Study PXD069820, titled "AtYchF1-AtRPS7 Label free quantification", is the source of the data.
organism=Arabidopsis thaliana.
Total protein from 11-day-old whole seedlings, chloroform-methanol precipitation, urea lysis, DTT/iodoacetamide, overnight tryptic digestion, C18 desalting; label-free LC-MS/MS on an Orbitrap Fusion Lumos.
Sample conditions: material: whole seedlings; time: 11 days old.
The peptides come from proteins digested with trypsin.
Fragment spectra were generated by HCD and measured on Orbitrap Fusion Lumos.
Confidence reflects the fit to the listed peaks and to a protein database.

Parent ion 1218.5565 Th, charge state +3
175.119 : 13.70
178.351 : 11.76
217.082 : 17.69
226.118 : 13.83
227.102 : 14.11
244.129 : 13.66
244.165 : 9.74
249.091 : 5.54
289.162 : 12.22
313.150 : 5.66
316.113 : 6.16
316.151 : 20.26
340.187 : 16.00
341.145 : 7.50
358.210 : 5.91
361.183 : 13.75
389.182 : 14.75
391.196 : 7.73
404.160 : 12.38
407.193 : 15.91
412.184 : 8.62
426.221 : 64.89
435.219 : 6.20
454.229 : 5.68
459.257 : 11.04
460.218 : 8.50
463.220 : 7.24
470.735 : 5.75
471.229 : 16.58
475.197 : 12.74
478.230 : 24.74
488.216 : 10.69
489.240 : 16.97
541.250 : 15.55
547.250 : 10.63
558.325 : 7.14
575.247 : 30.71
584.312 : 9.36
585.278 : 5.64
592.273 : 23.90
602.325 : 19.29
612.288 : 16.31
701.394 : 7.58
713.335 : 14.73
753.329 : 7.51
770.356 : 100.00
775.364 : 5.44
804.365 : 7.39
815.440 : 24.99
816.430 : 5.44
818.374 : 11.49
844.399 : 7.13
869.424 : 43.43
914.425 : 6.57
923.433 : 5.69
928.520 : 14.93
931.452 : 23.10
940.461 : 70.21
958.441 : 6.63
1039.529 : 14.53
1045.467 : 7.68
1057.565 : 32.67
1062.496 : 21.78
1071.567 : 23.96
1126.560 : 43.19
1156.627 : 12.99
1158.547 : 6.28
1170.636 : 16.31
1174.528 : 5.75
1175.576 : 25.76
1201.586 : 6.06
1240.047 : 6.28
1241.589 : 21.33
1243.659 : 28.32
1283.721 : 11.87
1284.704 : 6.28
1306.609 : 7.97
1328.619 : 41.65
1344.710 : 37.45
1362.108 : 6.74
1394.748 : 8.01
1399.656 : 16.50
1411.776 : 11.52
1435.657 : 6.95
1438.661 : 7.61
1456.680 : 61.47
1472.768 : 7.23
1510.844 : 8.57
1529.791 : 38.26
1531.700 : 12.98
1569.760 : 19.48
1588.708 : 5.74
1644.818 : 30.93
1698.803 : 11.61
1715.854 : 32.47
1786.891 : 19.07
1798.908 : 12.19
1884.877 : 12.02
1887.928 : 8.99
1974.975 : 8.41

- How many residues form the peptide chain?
  Number of residues: 34.

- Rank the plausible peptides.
  DKYANPEIMIMENGYGEELGASDSVAVGTADHNR
Probability: 99%
Other candidates: none

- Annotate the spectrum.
  y1: 175.119
b2-H2O: 226.118
b2-NH3: 227.102
b2: 244.129
y2: 289.162
internal-GEE: 316.113
internal-PEI: 340.187
internal-NPE: 341.145
b3-H2O: 389.182
b3: 407.193
internal-ANPE: 412.184
y3: 426.221
y8^2+: 435.219
internal-NPEI: 454.229
b4-H2O: 460.218
y9^2+: 470.735
internal-PEIM: 471.229
b4: 478.230
internal-IMEN: 488.216
y4: 541.250
b5-NH3: 575.247
internal-PEIMI: 584.312
b5: 592.273
y5: 612.288
y6: 713.335
y7-NH3: 753.329
y7: 770.356
b13^2+: 775.364
b7: 818.374
y8: 869.424
y18^2+: 914.425
y9-NH3: 923.433
b8: 931.452
y9: 940.461
y10: 1039.529
b9-NH3: 1045.467
b9: 1062.496
y11: 1126.560
b10-NH3: 1158.547
y23^2+: 1174.528
b10: 1175.576
y24^2+: 1240.047
y12: 1241.589
b11: 1306.609
y13: 1328.619
y26^2+: 1362.108
y14: 1399.656
b12: 1435.657
y15-H2O: 1438.661
y15: 1456.680
y29^2+: 1531.700
y16: 1569.760
y30^2+: 1588.708
y17: 1698.803
y19: 1884.877